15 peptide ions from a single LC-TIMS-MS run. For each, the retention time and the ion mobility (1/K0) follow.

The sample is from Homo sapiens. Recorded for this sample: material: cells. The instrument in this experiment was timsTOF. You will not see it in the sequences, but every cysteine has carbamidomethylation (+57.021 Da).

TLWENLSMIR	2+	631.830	68.1	0.941
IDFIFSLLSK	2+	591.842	85.8	0.910
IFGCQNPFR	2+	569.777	42.1	0.889
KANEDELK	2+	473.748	6.9	0.830
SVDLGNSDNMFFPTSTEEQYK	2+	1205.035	62.7	1.274
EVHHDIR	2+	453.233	3.1	0.809
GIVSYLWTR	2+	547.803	60.9	0.897
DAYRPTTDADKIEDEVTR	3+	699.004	31.3	0.902
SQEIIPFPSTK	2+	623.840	49.3	0.931
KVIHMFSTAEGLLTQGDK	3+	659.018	47.2	0.861
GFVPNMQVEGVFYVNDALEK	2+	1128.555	79.3	1.244
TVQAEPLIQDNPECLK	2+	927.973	44.1	1.137
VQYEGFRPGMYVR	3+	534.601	39.2	0.864
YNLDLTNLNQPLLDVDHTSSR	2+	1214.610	67.6	1.297
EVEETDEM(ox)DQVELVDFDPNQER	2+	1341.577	55.8	1.329